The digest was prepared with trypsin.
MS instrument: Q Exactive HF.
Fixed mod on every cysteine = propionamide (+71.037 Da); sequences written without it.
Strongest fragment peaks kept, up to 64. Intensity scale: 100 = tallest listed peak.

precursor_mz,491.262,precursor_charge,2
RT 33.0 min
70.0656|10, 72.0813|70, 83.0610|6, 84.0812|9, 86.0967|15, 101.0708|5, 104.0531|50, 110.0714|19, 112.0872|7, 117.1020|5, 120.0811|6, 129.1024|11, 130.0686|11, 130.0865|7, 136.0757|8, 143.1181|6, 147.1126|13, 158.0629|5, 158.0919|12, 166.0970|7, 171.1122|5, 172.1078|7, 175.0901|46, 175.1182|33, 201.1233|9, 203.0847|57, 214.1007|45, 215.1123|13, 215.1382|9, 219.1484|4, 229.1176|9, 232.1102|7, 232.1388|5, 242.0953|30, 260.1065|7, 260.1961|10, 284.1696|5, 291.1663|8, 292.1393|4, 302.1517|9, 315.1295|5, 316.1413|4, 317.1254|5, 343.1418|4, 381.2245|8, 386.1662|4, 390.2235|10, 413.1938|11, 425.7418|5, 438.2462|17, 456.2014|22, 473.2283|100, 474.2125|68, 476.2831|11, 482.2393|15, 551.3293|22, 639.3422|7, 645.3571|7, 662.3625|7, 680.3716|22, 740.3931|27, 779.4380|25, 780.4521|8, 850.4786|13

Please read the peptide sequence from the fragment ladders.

In neutral form, the 2+ precursor at m/z 491.262 has a mass of 980.509 Da.

The y ions, taken from the C-terminus, build up from water plus a proton (19.018):
y1 147.1126: +128.0948 = K
y2 284.1696: +137.0570 = H
y3 381.2245: +97.0549 = P
y4 438.2462: +57.0217 = G
y5 551.3293: +113.0831 = L/I
y6 680.3716: +129.0423 = E
y7 779.4380: +99.0664 = V
y8 850.4786: +71.0406 = A
What is left from the last y ion to MH+: 131.04 = M

b ladder, starting at 1.007 for a proton, read from the N-terminus:
b2 203.0847: +202.0774 = a gap, perhaps A + M, or D + S, or T + T
b3 302.1517: +99.0670 = V

The assignment is MAVELGPHK, and calculation gives its mass as 980.511 Da. Caveat: nothing in these steps tells L from I.

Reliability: firm, 99%
Peak assignments: 147.1126 (y1); 284.1696 (y2); 381.2245 (y3); 438.2462 (y4); 551.3293 (y5); 680.3716 (y6); 779.4380 (y7); 390.2235 (y7++); 850.4786 (y8); 425.7418 (y8++); 203.0847 (b2); 302.1517 (b3); 129.1024 (y1-H2O); 130.0865 (y1-NH3); 662.3625 (y6-H2O); 175.0901 (a2); 143.1181 (int AV-CO); 171.1122 (int AV); 201.1233 (int VE-CO); 229.1176 (int VE); 292.1393 (int GPH); 70.0656 (immonium P); 72.0813 (immonium V); 84.0812 (immonium K-NH3); 86.0967 (immonium L/I); 104.0531 (immonium M); 110.0714 (immonium H)